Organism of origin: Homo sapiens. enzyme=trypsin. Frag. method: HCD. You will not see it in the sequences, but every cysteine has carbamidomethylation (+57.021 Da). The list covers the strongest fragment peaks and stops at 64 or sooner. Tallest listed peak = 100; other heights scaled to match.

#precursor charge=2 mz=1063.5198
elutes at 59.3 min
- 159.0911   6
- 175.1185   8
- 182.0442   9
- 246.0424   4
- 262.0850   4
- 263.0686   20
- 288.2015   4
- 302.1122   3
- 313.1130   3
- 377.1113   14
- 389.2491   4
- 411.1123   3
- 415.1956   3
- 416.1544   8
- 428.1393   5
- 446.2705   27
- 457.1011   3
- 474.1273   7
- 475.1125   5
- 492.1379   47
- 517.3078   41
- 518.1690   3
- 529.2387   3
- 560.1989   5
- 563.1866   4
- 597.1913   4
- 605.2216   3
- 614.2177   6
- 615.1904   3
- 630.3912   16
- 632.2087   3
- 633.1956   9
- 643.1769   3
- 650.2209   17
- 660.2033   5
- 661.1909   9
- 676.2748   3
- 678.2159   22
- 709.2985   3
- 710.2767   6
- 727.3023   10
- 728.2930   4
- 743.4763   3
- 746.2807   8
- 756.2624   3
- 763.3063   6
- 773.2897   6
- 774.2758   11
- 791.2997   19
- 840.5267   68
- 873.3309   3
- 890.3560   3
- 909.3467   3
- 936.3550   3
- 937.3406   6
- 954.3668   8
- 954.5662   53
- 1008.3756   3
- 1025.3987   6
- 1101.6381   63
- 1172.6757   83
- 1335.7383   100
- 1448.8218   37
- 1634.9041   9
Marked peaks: y1 +R (175.1185); y2 +I (288.2015); y3 +T (389.2491); y4 +G (446.2705); y5 +A (517.3078); y6 +L (630.3912); y7 +L (743.4763); y8 +P (840.5267); y9 +N (954.5662); y10 +F (1101.6381); y11 +A (1172.6757); y12 +Y (1335.7383); y13 +L (1448.8218); y14 +W (1634.9041); b2 +DM[+15.9949] (263.0686); b3 +N (377.1113); b4 +D (492.1379); b5 +W (678.2159); b6 +L (791.2997); b7 +Y (954.3668); b8 +A (1025.3987); b3-CH4SO (313.1130); b4-CH4SO (428.1393); b4-H2O (474.1273); b4-NH3 (475.1125); b5-CH4SO (614.2177); b5-H2O (660.2033); b5-NH3 (661.1909); b6-CH4SO (727.3023); b6-H2O (773.2897); b6-NH3 (774.2758); b7-H2O (936.3550); b7-NH3 (937.3406); b8-NH3 (1008.3756); a5 (650.2209); a6 (763.3063); internal-M[+15.9949]N (262.0850); internal-DW (302.1122); internal-DWL (415.1956); internal-NDW (416.1544); internal-NDWL (529.2387); internal-M[+15.9949]NDW (563.1866); W immonium (159.0911)
Peptide: DM[+15.9949]NDWLYAFNPLLAGTIR (prob. 0.99)
PTMs: oxidation on M2
Molecular formula: C97H144N24O28S
Explained intensity: 90%
Cleavages seen: 16 of 17
Observed mass: 2125.025 Da
Order taken from the database: D1-M2